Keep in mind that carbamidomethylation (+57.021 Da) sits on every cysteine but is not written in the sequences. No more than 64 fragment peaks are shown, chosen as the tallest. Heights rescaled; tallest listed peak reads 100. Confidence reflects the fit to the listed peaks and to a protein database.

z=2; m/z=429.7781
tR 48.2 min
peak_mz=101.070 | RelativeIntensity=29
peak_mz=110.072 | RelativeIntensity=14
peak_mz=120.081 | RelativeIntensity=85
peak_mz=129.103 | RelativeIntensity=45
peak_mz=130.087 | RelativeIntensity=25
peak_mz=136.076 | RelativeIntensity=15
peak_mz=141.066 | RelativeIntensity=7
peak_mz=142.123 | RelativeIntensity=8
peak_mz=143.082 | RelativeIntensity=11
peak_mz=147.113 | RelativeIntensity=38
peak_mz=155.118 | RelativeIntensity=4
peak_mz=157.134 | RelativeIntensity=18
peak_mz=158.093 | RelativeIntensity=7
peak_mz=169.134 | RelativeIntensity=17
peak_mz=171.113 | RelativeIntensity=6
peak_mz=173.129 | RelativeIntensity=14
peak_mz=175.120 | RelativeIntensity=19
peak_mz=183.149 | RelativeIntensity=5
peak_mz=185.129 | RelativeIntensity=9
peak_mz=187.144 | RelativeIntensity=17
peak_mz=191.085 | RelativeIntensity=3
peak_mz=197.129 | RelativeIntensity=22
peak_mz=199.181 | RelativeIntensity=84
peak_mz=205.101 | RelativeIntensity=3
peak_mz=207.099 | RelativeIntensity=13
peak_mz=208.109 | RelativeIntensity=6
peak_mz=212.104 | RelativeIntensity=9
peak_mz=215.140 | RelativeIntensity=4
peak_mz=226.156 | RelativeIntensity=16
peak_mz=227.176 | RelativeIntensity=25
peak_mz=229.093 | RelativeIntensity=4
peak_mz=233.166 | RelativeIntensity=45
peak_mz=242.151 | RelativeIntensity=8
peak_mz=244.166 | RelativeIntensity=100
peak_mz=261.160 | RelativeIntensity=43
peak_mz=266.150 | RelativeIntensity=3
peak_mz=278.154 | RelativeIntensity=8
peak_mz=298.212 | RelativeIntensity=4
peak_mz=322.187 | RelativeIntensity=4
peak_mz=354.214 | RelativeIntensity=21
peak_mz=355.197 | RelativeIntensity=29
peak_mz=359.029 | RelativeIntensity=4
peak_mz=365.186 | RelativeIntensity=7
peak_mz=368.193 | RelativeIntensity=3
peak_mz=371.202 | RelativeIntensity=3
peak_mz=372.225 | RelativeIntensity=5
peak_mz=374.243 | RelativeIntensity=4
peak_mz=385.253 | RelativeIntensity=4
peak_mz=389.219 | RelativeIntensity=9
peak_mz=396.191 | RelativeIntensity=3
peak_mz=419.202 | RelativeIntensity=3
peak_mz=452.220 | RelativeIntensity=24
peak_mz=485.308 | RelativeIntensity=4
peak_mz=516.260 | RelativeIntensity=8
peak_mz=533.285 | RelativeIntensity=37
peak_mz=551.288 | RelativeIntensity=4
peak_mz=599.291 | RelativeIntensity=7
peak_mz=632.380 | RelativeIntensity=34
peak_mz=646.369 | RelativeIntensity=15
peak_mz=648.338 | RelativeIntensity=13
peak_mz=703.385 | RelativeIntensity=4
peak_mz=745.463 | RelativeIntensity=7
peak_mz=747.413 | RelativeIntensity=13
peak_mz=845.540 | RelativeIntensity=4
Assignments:
- y(1) +K, 147.11
- y(2) +P, 244.17
- y(3) +Q, 372.23
- y(4) +L, 485.31
- y(5) +F, 632.38
- y(6) +L, 745.46
- b(2) +IL, 227.18
- b(3) +F, 374.24
- y(1)-H2O, 129.10
- y(1)-NH3, 130.09
- y(2)-H2O, 226.16
- y(3)-H2O, 354.21
- y(3)-NH3, 355.20
- a(2), 199.18
- int LF-CO, 233.17
- int LQ, 242.15
- int LF, 261.16
- int FLQ, 389.22
- immonium Q, 101.07
- immonium F, 120.08
Best candidate: ILFLQPK
Confidence in the match: 99%
PTMs: none
Monoisotopic mass: 857.5375 Da
Precursor mass error: +4.9 ppm
Intensity explained: 61%
Bonds covered: 6 of 6
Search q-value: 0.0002
Protein match: ABC transmembrane type-1 domain-containing protein (HMPREF9195_00027, A0AA87NU44)
Looks chimeric with: ILALGGNPVSSMK, charge 3, m/z 429.58; its peaks: y(2) 278.15, b(3) 298.21, y(3) 365.19, y(4) 452.22, y(5) 551.29, y(6) 648.34

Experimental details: Sample conditions: material: cell pellet. Enzyme used for proteolysis: trypsin. Data acquired on Q Exactive.